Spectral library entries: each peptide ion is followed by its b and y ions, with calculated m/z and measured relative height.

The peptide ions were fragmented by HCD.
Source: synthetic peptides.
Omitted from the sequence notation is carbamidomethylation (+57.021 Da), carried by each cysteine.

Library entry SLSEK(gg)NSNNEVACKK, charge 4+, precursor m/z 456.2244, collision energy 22
BEGIN PEAKS
201.123:140 b2
303.176:20 y5^2
424.718:20 y7^2
469.233:30 y11^3
481.740:50 y8^2
506.276:60 y4
512.247:20 y12^3
525.256:90 y9^2
541.258:1000 y13^3
578.953:50 y14^3
582.277:110 y10^2
605.344:40 y5
703.346:60 y11^2
848.429:10 y7
END PEAKS

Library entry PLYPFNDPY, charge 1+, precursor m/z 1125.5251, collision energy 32
BEGIN PEAKS
211.144:830 b2
279.134:940 y2
374.207:530 b3
394.161:150 y3
471.260:180 b4
508.204:80 y4
618.329:130 b5
655.272:50 y5
732.372:90 b6
752.325:1000 y6
847.398:340 b7
915.388:290 y7
END PEAKS

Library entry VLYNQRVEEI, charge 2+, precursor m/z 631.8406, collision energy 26
BEGIN PEAKS
132.102:80 y1
213.160:400 b2
261.145:60 y2
376.223:50 b3
390.187:30 y3
489.255:10 y4
490.266:20 b4
501.772:40 b8^2
525.764:130 y8^2
566.293:120 b9^2
582.306:70 y9^2
618.325:10 b5
645.357:80 y5
773.415:110 y6
774.426:90 b6
873.494:100 b7
887.458:400 y7
1002.537:190 b8
1050.521:1000 y8
1131.579:110 b9
1163.605:120 y9
END PEAKS

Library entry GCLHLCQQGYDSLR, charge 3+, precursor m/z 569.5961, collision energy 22
BEGIN PEAKS
175.119:20 y1
218.059:110 b2
288.203:20 y2
327.166:80 y5^2
355.677:10 y6^2
371.162:60 b6^2
375.235:120 y3
419.706:60 y7^2
435.191:310 b7^2
468.202:40 b4
483.736:40 y8^2
490.262:430 y4
499.221:330 b8^2
527.732:210 b9^2
563.751:30 y9^2
581.286:50 b5
609.263:60 b10^2
620.293:20 y10^2
653.325:350 y5
666.777:20 b11^2
688.822:50 y11^2
710.347:1000 y6
741.317:200 b6
745.364:140 y12^2
838.405:180 y7
869.376:180 b7
997.434:30 b8
1054.456:50 b9
END PEAKS

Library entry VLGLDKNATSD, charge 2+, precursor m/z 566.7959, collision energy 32
BEGIN PEAKS
134.045:230 y1
213.160:570 b2
221.077:450 y2
270.181:290 b3
322.124:40 y3
635.299:100 y6
740.430:30 b7
750.326:310 y7
811.467:90 b8
863.411:100 y8
912.515:100 b9
920.432:1000 y9
1033.516:130 y10
END PEAKS

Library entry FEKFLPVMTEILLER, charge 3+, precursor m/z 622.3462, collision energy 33
BEGIN PEAKS
175.119:250 y1
265.668:20 y4^2
277.118:100 b2
304.162:210 y2
322.211:20 y5^2
381.713:230 b6^2
405.213:70 b3
417.246:760 y3
431.247:50 b7^2
437.256:10 y7^2
496.767:30 b8^2
530.330:1000 y4
547.291:60 b9^2
552.282:120 b4
600.836:20 y10^2
643.414:970 y5
665.366:380 b5
762.419:50 b6
772.456:560 y6
861.487:440 b7
873.504:830 y7
992.527:100 b8
1004.544:390 y8
1093.575:20 b9
1103.613:40 y9
1200.666:20 y10
1222.618:60 b10
1335.702:10 b11
END PEAKS

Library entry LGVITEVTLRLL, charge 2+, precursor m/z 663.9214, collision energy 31
BEGIN PEAKS
132.102:120 y1
171.113:190 b2
245.186:130 y2
270.181:720 b3
383.265:80 b4
401.287:130 y3
484.313:50 b5
514.371:130 y4
541.832:50 b10^2
613.356:50 b6
615.419:330 y5
714.487:370 y6
843.530:390 y7
944.578:1000 y8
1057.662:380 y9
1082.657:80 b10
1213.751:90 y11
END PEAKS

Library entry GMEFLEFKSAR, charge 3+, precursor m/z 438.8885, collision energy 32
BEGIN PEAKS
175.119:210 y1
189.069:270 b2
231.145:30 y4^2
246.156:70 y2
304.679:240 y5^2
318.112:40 b3
333.188:550 y3
369.201:130 y6^2
425.743:470 y7^2
461.283:510 y4
499.277:370 y8^2
563.798:290 y9^2
608.352:990 y5
737.394:1000 y6
850.478:460 y7
997.547:30 y8
END PEAKS

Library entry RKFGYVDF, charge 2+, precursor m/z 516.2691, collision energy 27
BEGIN PEAKS
166.086:270 y1
281.113:450 y2
285.203:20 b2
326.682:50 b5^2
376.216:210 b6^2
380.182:40 y3
432.272:30 b3
433.730:1000 b7^2
489.293:20 b4
652.357:210 b5
751.425:540 b6
866.452:250 b7
END PEAKS

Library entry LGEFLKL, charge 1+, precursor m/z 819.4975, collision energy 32
BEGIN PEAKS
171.113:190 b2
260.197:700 y2
300.155:800 b3
373.281:190 y3
447.224:1000 b4
520.349:160 y4
560.308:240 b5
649.392:40 y5
688.403:100 b6
706.413:170 y6
END PEAKS

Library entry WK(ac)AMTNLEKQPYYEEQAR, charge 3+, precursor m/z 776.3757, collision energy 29
BEGIN PEAKS
175.119:70 y1
357.192:220 b2
428.229:90 b3
503.257:90 y4
528.243:120 y8^2
559.270:30 b4
632.300:90 y5
656.320:80 y10^2
777.383:30 y12^2
795.363:170 y6
884.929:80 y14^2
950.449:120 y15^2
958.427:90 y7
985.967:540 y16^2
1016.487:40 b8
1055.479:1000 y8
1071.020:170 y17^2
1183.538:190 y9
1311.633:80 y10
1440.675:30 y11
END PEAKS

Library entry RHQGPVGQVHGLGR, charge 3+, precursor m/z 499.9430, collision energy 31
BEGIN PEAKS
175.119:90 y1
211.617:20 b3^2
232.140:40 y2
240.127:120 b4^2
270.156:670 y5^2
288.654:70 b5^2
294.167:110 b2
319.690:140 y6^2
338.188:190 b6^2
345.224:70 y3
366.699:120 b7^2
383.720:20 y7^2
402.246:800 y4
412.230:120 y8^2
422.226:130 b3
430.728:640 b8^2
479.247:240 b4
480.262:220 b9^2
510.291:40 y10^2
538.802:60 y11^2
539.305:1000 y5
548.792:120 b10^2
576.300:10 b5
577.302:60 b11^2
602.831:10 y12^2
633.844:30 b12^2
638.373:270 y6
671.360:100 y13^2
675.369:130 b6
732.390:160 b7
766.432:60 y7
823.453:210 y8
860.449:270 b8
922.522:30 y9
959.517:220 b9
1019.574:10 y10
1076.596:30 y11
END PEAKS

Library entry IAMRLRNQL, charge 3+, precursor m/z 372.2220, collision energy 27
BEGIN PEAKS
132.102:20 y1
185.128:10 b2
428.253:10 b7^2
465.769:160 y7^2
492.282:40 b8^2
501.287:1000 y8^2
643.389:20 y5
END PEAKS